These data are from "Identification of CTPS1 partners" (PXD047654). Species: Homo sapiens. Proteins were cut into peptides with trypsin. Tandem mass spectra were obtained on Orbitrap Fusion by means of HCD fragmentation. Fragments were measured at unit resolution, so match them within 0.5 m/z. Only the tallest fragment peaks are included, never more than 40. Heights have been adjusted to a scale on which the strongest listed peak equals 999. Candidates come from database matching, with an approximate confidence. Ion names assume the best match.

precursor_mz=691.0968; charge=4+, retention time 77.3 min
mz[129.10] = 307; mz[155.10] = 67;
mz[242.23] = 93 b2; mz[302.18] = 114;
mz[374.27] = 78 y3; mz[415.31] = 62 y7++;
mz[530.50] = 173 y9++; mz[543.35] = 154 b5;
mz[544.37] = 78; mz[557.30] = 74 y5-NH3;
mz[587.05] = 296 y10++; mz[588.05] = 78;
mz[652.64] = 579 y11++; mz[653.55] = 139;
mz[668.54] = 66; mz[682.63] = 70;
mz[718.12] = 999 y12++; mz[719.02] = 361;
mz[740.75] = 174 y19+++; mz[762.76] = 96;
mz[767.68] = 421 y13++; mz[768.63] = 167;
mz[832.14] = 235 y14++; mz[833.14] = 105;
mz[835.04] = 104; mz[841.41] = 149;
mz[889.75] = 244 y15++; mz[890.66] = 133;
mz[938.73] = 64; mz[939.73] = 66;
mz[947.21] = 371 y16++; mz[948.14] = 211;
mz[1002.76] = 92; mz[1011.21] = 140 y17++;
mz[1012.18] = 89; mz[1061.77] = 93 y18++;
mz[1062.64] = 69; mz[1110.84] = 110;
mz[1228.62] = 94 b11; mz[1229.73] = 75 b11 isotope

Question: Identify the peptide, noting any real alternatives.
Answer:
1. KLPGFPTQDDEVMMLTERVAEAQR [high]

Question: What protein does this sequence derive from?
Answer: Probable ATP-dependent RNA helicase DDX47 (DDX47, Q9H0S4), residues 385 to 408.

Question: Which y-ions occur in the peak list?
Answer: y3, y7, y9, y10, y11, y12, y13, y14, y15, y16, y17, y18 and y19.

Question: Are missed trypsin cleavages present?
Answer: Missed cleavage count: 2; located after K1 and R18.